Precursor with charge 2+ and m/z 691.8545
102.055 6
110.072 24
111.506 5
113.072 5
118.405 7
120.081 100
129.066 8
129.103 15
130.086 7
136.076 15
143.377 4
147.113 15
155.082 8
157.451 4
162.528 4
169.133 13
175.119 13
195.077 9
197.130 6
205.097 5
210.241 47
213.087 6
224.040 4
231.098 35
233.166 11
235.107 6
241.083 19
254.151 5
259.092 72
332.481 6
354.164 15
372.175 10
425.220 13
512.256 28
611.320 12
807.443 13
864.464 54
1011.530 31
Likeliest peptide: EELFGPVVSFMK (almost certain)
Mods: none
Cleavages seen: 8 of 11
Source protein: Benzaldehyde dehydrogenase YfmT (yfmT, O06478)
Residues: 380-391
Taxon: Bacillus subtilis
Observed mass: 1381.694 Da
Order not shown by the fragments: P6-V7, F10-M11
Annotated peaks: 147.113: y1, 425.220: y3, 512.256: y4, 611.320: y5, 807.443: y7, 864.464: y8, 1011.530: y9, 259.092: b2, 372.175: b3, 129.103: y1-H2O, 130.086: y1-NH3, 241.083: b2-H2O, 354.164: b3-H2O, 102.055: a1, 231.098: a2, 155.082: internal GP, 169.133: internal PV-CO, 197.130: internal PV, 205.097: internal FG, 235.107: internal SF, 254.151: internal GPV, 120.081: immonium F

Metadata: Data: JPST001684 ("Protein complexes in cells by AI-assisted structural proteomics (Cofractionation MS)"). Sample: Bacillus subtilis subsp. subtilis str. 168. Proteins were cut into peptides with trypsin. Run on Q Exactive.